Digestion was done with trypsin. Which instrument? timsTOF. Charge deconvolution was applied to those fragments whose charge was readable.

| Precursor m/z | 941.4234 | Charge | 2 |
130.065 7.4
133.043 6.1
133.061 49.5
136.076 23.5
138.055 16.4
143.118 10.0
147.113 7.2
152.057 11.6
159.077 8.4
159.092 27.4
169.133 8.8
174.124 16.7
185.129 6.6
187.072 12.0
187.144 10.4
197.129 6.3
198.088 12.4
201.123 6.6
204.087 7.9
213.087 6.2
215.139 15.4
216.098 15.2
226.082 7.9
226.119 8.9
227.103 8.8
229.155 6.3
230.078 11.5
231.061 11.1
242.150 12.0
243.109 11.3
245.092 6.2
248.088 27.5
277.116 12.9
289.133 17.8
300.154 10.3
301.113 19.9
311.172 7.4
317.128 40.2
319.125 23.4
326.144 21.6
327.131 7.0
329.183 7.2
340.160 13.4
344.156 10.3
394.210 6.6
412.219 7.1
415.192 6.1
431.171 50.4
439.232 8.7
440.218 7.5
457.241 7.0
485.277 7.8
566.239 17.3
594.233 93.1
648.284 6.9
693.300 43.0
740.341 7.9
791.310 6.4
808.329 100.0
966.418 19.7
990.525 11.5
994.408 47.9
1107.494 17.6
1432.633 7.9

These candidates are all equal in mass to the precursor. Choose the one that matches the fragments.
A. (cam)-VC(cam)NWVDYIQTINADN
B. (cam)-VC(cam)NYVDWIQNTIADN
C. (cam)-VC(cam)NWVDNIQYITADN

B ((cam)-VC(cam)NYVDWIQNTIADN). Count of matched b and y ions: 7 for A, 10 for B and 5 for C.

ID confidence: probable, 90%
Annotated peaks: immonium C(cam) (133.043), y1 (133.061), immonium Y (136.076), int AD-CO (159.077), immonium W (159.092), int IA (185.129), int AD (187.072), int TI-CO (187.144), int TI-H2O (197.129), int NT-H2O (198.088), int TI (215.139), int NT (216.098), y2-H2O (230.078), y2-NH3 (231.061), int IQ (242.150), int QN (243.109), y2 (248.088), a2 (289.133), int IAD (300.154), y3-H2O (301.113), int NTI-H2O (311.172), b2 (317.128), y3 (319.125), int QNT-H2O (326.144), int NTI (329.183), int QNT (344.156), b3 (431.171), int IQNT (457.241), a4 (566.239), b4 (594.233), b5 (693.300), b6-NH3 (791.310), b6 (808.329), a7 (966.418), b7 (994.408), b8 (1107.494), b11-H2O (1432.633)